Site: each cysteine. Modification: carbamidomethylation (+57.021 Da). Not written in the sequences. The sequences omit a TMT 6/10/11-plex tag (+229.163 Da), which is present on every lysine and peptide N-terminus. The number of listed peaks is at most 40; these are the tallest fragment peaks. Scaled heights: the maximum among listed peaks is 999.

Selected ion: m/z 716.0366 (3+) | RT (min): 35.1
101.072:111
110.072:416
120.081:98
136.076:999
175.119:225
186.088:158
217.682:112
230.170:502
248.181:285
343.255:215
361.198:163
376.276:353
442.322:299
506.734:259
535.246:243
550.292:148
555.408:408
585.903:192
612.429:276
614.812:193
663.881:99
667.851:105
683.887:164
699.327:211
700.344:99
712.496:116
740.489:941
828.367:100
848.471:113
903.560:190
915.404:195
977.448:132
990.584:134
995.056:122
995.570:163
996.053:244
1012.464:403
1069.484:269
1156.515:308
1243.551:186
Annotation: 101.072 -> immonium Q; 110.072 -> immonium H; 136.076 -> immonium Y; 175.119 -> y1; 186.088 -> int GQ; 230.170 -> cleaved tag; 343.255 -> b1; 361.198 -> y2; 442.322 -> b2; 506.734 -> y8²⁺; 535.246 -> y9²⁺; 555.408 -> b3; 612.429 -> b4; 699.327 -> y5; 712.496 -> a5; 740.489 -> b5; 903.560 -> b6; 915.404 -> y7; 990.584 -> b7; 1012.464 -> y8; 1069.484 -> y9; 1156.515 -> y10; 1243.551 -> y11
Ranked matches:
- IVIGQYSSGPSESNHWR, 99%
Molecular formula: C92[13C]4H145N26[15N]O29
Precursor mass error: +3.4 ppm
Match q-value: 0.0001
Protein match: Synaptotagmin-17 (Syt17, Q62807)
Residues: 425-441
Protein's organism: Rattus norvegicus
Observed mass: 2145.088 Da
Order taken from the database: S11-E12, S13-H15

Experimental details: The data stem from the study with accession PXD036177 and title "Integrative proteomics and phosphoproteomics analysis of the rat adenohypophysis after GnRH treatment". Organism: Rattus norvegicus. Sample details: material: adenohypophysis; multiplexed conditions: negative control and GnRH (gonadorelin) treated. Protease used: trypsin. MS2 spectra: HCD, acquired on Q Exactive HF.